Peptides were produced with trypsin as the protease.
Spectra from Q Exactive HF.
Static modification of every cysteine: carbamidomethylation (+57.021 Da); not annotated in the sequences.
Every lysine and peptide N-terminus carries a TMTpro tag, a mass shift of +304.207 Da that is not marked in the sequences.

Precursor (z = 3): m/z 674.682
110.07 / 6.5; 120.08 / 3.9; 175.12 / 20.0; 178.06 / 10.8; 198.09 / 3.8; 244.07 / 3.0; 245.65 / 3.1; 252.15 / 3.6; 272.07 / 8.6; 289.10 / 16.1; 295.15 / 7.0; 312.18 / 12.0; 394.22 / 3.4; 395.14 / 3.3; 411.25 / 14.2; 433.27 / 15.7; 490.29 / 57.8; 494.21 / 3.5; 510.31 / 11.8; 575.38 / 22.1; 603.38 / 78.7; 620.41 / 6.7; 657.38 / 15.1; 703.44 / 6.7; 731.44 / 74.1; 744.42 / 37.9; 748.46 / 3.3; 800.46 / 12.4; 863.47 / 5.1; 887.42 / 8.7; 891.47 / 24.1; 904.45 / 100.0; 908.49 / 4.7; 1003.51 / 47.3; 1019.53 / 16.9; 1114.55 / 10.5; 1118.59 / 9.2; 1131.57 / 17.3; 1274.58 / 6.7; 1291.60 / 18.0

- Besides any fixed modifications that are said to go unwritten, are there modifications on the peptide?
  Modifications to report: none.

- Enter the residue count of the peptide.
  Number of residues: 14.

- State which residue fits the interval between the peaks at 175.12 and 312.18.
  Between the peaks lies a gap of 137.06, matching histidine (H), for which the residue mass is 137.06.

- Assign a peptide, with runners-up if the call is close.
  QGLQCQVCSFVVHR (confidence 99%)

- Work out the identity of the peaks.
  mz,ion
175.12,y1
312.18,y2
411.25,y3
510.31,y4
657.38,y5
744.42,y6
904.45,y7
1003.51,y8
1131.57,y9
1291.60,y10
433.27,b1
490.29,b2
603.38,b3
731.44,b4
891.47,b5
1019.53,b6
1118.59,b7
295.15,y2-NH3
394.22,y3-NH3
887.42,y7-NH3
1114.55,y9-NH3
1274.58,y10-NH3
575.38,a3
703.44,a4
863.47,a5
289.10,internal QC
395.14,internal CSF
494.21,internal VCSF
110.07,immonium H
120.08,immonium F

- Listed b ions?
  b1, b2, b3, b4, b5, b6 and b7.